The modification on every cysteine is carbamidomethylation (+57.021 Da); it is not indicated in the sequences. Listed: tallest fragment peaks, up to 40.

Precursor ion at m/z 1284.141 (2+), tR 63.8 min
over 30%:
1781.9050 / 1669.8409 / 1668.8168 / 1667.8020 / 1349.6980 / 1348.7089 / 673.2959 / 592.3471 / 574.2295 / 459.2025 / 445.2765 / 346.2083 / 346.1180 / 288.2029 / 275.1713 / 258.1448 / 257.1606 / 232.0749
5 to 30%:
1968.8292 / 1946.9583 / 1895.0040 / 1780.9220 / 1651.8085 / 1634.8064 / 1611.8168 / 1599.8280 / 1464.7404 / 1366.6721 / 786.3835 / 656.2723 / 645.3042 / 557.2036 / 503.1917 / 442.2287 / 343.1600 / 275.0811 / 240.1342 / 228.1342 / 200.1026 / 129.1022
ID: ACNLDVILGFDGSRDQNVFVAQK as its M+1 isotope
Match confidence: 0.90
Runners-up: none in contention
Chemical formula: C111H176N32O36S
Backbone bonds with an ion: 12 of 22
Measured neutral mass: 2566.267 Da (M+1 peak)
Explained peaks:
y1-H2O 129.1022
internal AQ 200.1026
internal NL 228.1342
b2 232.0749
y2-H2O 257.1606
y2-NH3 258.1448
internal CN 275.0811
y2 275.1713
internal NLD 343.1600
b3 346.1180
y3 346.2083
internal NLDV 442.2287
y4 445.2765
b4 459.2025
internal CNLD 503.1917
b5-NH3 557.2036
b5 574.2295
y5 592.3471
a6 645.3042
b6-NH3 656.2723
b6 673.2959
b7 786.3835
y12 1348.7089
y15 1667.8020
y15+i 1668.8168

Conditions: Sample origin: Homo sapiens. Recorded for this sample: clinical group: histologically normal; time: fetal; material: ovary; extract: basic reversed-phase peptide fractionation; method: basic reversed-phase fractionation, LTQ Orbitrap Elite; fraction: 14. The proteins were cleaved with trypsin. Fragmentation by HCD.